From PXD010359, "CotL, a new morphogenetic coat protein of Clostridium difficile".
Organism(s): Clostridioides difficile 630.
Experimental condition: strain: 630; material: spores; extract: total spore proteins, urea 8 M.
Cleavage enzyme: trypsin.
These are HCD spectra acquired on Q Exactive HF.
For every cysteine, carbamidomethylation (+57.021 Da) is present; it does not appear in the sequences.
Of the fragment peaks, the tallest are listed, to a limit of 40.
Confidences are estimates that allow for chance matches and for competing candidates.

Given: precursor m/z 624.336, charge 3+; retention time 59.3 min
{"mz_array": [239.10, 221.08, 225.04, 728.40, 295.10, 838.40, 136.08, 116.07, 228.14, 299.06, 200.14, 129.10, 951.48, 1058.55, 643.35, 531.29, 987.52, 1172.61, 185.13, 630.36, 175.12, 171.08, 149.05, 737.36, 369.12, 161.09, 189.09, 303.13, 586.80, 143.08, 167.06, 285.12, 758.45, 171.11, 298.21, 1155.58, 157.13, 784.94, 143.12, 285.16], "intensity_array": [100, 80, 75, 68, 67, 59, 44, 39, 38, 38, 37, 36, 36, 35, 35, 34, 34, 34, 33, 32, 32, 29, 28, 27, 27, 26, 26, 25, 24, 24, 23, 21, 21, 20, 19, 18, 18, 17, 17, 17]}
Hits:
1. STNLGLLNANDKVNLER 99%
Modified residues: none
Share of listed intensity explained: 37%
Backbone bonds with an ion: 11 of 16
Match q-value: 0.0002
Peak assignments: 161.09 (a2), 171.08 (b2-18), 175.12 (y1), 189.09 (b2), 285.12 (b3-18), 285.16 (internal NLG), 303.13 (b3), 531.29 (y4), 586.80 (y10^2+), 630.36 (y5), 643.35 (y11^2+), 728.40 (y13^2+), 758.45 (y6), 784.94 (y14^2+), 987.52 (y8), 1058.55 (y9), 1155.58 (y10-17), 1172.61 (y10)